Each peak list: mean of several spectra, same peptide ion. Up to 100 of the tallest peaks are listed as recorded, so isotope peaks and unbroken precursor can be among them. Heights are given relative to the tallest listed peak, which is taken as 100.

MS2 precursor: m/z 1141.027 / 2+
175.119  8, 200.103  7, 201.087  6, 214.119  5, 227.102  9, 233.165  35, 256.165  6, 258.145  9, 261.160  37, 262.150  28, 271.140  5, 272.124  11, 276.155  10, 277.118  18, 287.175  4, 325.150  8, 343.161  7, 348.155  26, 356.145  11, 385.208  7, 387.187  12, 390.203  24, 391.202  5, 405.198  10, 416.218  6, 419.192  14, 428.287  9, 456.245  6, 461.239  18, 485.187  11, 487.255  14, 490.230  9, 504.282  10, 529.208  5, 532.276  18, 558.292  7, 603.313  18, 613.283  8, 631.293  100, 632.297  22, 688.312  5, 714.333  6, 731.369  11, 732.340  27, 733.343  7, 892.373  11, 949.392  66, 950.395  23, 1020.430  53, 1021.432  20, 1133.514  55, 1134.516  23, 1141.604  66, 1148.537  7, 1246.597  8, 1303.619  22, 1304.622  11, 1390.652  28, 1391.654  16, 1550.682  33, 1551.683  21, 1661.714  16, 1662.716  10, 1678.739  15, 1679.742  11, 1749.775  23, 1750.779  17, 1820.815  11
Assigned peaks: 631.293 is y5 | 949.392 is y8 | 1133.514 is y10 | 1020.430 is y9 | 261.160 is b2 | 233.165 is a2 | 1550.682 is y14 | 1390.652 is y13 | 732.340 is y6 | 348.155 is int. FEA | 390.203 is b3 | 1749.775 is y16 | 1134.516 is y10 isotope | 950.395 is y8 isotope | 632.297 is y5 isotope | 1303.619 is y12 | 1551.683 is y14 isotope | 1021.432 is y9 isotope | 532.276 is b5 | 277.118 is int. FE | 603.313 is b6 | 461.239 is b4 | 1750.779 is y16 isotope | 1391.654 is y13 isotope | 1661.714 is y15-NH3 | 1678.739 is y15 | 419.192 is int. FEAA | 387.187 is y3-H2O | 1304.622 is y12 isotope | 1820.815 is y17 | 356.145 is int. PEE | 485.187 is int. PEEE | 272.124 is int. EAA | 1679.742 is y15 isotope | 892.373 is y7 | 731.369 is b7 | 504.282 is a5 | 405.198 is y3 | 276.155 is y2 | 1662.716 is y15-NH3 isotope | 258.145 is y2-H2O | 227.102 is int. PE | 613.283 is y5-H2O | 1246.597 is y11 | 1148.537 is b11 | 200.103 is int. AQ | 733.343 is y6 isotope | 343.161 is int. EAAA | 201.087 is int. EA | 271.140 is int. AAQ | 391.202 is b3 isotope | 214.119 is int. AAA
Plausible peptides:
1. LFEAAAQC(cam)SGILAGC(cam)TPEEEK (firm)
Molecular formula: C96H153N25O35S2 | Intensity explained: 84% | Cleavages seen: 17 of 20 | Source protein: Octaprenyl diphosphate synthase (ispB, P0AD57) | Position in protein: 174-194 | Taxon: Escherichia coli | Order taken from the database: L1-F2, P17-E18, E20-K21

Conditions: Biological source: Escherichia coli. Fragmentation used: HCD.